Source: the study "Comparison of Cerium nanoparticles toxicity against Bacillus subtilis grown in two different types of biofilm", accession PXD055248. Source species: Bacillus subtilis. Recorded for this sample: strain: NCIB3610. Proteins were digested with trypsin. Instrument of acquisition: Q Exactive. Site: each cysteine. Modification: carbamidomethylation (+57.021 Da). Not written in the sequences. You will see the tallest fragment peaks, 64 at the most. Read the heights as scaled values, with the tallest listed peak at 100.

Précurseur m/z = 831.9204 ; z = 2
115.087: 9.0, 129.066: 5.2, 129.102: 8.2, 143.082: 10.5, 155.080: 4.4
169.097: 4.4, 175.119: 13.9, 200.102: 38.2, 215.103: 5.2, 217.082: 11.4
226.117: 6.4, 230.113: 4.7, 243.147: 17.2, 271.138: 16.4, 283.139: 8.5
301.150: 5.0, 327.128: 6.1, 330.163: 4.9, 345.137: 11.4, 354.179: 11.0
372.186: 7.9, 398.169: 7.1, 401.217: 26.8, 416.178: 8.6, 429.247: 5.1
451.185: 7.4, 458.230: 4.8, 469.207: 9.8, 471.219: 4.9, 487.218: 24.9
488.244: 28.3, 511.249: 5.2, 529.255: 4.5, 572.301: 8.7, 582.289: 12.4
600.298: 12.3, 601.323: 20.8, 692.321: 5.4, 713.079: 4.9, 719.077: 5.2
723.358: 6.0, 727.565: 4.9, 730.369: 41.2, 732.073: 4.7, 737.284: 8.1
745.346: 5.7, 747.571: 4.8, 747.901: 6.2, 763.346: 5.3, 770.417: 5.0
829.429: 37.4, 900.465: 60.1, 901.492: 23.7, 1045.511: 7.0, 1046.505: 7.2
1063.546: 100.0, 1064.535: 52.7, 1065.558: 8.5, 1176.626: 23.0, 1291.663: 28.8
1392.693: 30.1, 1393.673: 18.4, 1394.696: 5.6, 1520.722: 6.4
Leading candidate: AAGATDIYAVELSPER, probability 99%
Molecular formula: C72H115N19O26; Monoisotopic mass: 1661.8261 Da; Precursor error: +0.1 ppm; Bonds covered: 13 of 15; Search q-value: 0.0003; Species: Bacillus subtilis; Neutral mass: 1661.826 Da; Stretches of unproven order: P14-E15
Assigned peaks:
175.119  y1
401.217  y3
488.244  y4
601.323  y5
730.369  y6
829.429  y7
900.465  y8
1063.546  y9
1176.626  y10
1291.663  y11
1392.693  y12
143.082  b2
200.102  b3
271.138  b4
372.186  b5
487.218  b6
600.298  b7
471.219  y4-NH3
1045.511  y9-H2O
1046.505  y9-NH3
723.358  y13-H2O²⁺
354.179  b5-H2O
469.207  b6-H2O
582.289  b7-H2O
745.346  b8-H2O
115.087  a2
243.147  a4
572.301  a7
129.066  internal AG
217.082  internal TD
230.113  internal GAT
301.150  internal AGAT
330.163  internal TDI
345.137  internal GATD